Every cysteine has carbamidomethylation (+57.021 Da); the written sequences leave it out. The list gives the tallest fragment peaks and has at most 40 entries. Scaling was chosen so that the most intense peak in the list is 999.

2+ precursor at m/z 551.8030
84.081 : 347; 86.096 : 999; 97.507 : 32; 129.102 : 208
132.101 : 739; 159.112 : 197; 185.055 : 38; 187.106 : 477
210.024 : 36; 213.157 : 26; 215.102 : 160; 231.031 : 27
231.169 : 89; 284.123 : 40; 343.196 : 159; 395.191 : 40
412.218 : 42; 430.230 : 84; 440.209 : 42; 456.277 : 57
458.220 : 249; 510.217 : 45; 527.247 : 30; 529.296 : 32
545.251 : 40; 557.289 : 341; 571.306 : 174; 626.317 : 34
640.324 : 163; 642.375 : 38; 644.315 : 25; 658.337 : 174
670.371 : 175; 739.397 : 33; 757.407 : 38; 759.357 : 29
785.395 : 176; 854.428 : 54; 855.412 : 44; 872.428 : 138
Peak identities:
84.081 → K-NH3 immonium
86.096 → L/I immonium
132.101 → y(1)
187.106 → a(2)
213.157 → y(2)-H2O
215.102 → b(2)
231.169 → y(2)
343.196 → b(3)
440.209 → b(4)-H2O
456.277 → internal-KDVL
458.220 → b(4)
529.296 → a(5)
557.289 → b(5)
642.375 → a(6)
670.371 → b(6)
757.407 → a(7)
785.395 → b(7)
854.428 → b(8)-H2O
855.412 → b(8)-NH3
872.428 → b(8)
Top hit: DVKDVLDSVL
Est. probability: 99%
Mods: none | Formula: C48H83N11O18 | Theoretical neutral mass: 1101.5918 Da | Error: -0.3 ppm | Explained intensity: 75% | Bonds covered: 8 of 9 | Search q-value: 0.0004 | Organism: Homo sapiens | Observed mass: 1101.591 Da | Specificity: one end was not made by the enzyme | Order not shown by the fragments: D1-V2

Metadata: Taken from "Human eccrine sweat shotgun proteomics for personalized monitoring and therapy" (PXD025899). The sample comes from Homo sapiens. Digest: trypsin. MS used: Q Exactive Plus. Processing: isotope clusters collapsed and converted to charge 1; other peaks left as measured.